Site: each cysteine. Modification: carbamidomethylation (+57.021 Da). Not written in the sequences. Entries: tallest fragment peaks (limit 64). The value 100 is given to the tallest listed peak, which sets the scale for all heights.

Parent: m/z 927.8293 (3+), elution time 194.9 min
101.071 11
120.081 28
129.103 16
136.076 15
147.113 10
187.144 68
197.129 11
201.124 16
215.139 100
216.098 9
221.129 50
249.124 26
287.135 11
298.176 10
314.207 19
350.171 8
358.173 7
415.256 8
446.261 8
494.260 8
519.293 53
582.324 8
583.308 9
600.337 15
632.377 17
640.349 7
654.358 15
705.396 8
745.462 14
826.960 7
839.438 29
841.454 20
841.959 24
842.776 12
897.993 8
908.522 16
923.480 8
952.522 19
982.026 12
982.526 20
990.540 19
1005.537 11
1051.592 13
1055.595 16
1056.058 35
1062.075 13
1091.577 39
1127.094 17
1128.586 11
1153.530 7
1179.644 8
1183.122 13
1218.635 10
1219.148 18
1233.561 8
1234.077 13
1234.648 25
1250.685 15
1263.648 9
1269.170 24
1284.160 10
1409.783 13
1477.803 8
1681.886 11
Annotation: b2 at 215.139, a2 at 187.144, y21++ at 1091.577, y20++ at 1056.058, y8 at 839.438, immonium F at 120.081, y24++ at 1234.648, y16++ iso1 at 841.959, y16++ at 841.454, y19-NH3++ iso1 at 982.526, b3 at 314.207, y9 at 952.522, y19++ at 990.540, y22++ at 1127.094, y1-H2O at 129.103, internal VT at 201.124, b6 at 600.337, y12 at 1250.685, y6 at 654.358, y10 at 1051.592, y19-NH3++ at 982.026, immonium Q at 101.071, b2-H2O at 197.129, internal TNA at 287.135, y1 at 147.113, b6-NH3 at 583.308, internal TN at 216.098, y14 at 1477.803, y4 at 446.261, y11 at 1179.644, b4 at 415.256, b6-H2O at 582.324, y17++ at 897.993, internal TNAA at 358.173
Assignment: TLVTNAAMQGIGFNIAQVLGQHAGLEK [0.99]
Formula: C122H201N35O37S | Precursor mass error: +0.6 ppm | Intensity explained: 60% | Protein: Transcription factor HIVEP2 (HIVEP2, P31629) | Location: 1377-1403 | Measured neutral mass: 2780.466 Da

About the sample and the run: Source organism: Homo sapiens. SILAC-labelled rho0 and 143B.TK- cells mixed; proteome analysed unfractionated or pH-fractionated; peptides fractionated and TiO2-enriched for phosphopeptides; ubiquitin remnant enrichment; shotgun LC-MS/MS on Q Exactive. Sample conditions: material: cells; strain: 143B.TK- and its rho0 derivative (mixed); method: SILAC labelling, Q Exactive; silac mix: rho0 cells versus parental 143B.TK- cells. Cleavage enzyme: trypsin. Fragmentation: HCD.